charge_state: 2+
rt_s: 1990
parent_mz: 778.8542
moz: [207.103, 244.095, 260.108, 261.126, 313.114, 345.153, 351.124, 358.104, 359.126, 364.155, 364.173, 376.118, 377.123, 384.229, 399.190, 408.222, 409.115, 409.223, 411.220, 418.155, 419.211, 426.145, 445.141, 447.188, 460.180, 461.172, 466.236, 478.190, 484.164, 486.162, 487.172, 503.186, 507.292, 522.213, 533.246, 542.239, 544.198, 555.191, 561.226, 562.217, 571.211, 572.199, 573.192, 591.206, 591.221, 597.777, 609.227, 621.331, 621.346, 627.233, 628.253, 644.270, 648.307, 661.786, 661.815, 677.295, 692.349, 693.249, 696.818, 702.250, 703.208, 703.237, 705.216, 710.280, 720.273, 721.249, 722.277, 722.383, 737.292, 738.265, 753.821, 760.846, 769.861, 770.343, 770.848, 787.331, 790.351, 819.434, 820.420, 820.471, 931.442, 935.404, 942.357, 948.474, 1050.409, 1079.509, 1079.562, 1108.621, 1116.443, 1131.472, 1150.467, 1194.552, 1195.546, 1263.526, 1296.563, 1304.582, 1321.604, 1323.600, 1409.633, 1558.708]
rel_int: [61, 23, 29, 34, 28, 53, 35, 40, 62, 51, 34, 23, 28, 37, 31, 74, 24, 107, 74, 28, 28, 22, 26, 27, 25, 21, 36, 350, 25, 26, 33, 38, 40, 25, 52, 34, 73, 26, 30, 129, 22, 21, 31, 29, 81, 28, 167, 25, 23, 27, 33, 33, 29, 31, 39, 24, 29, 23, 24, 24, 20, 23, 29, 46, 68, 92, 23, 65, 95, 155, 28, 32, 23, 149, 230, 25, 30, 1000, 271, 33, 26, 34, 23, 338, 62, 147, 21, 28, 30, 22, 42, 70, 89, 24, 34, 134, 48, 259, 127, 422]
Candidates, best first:
- FSQDMQ[Deamidated]PTNVFGGK: 0.98
Modifications: deamidation on Q6
Monoisotopic mass: 1555.6977 Da
Error: -2.5 ppm
Explained intensity: 54%
Bond coverage: 11 of 13
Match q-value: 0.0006
Source protein: TonB-dependent receptor (CCNA_00210, A0A0H3C4Q2)
Organism: Caulobacter vibrioides
Ion assignments: 408.222 (y(4)+), 507.292 (y(5)+), 621.331 (y(6)+), 722.383 (y(7)+), 819.434 (y(8)+), 948.474 (y(9)+), 1079.509 (y(10)+), 1194.552 (y(11)+), 597.777 (y(11)++), 661.815 (y(12)++), 1409.633 (y(13)+), 478.190 (b(4)+), 609.227 (b(5)+), 738.265 (b(6)+), 1050.409 (b(9)+), 1296.563 (b(11)+), 931.442 (y(9)-NH3+), 466.236 (y(9)-NH3++), 1304.582 (y(12)-H2O+), 696.818 (y(13)-NH3++), 345.153 (b(3)-H2O+), 460.180 (b(4)-H2O+), 461.172 (b(4)-NH3+), 591.221 (b(5)-H2O+), 720.273 (b(6)-H2O+), 721.249 (b(6)-NH3+), 1131.472 (b(10)-H2O+), 710.280 (a(6)+), 769.861 (p-H2O++), 770.343 (p-NH3++), 376.118 (internal DMQ[Deamidated]), 770.848 (p-NH3++ M+1), 1195.546 (y(11)+ M+1)

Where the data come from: The sample was obtained from Caulobacter vibrioides NA1000. Recorded for this sample: strain: NA1000; medium: PYE. The digest was prepared with trypsin. Instrument of acquisition: timsTOF Pro.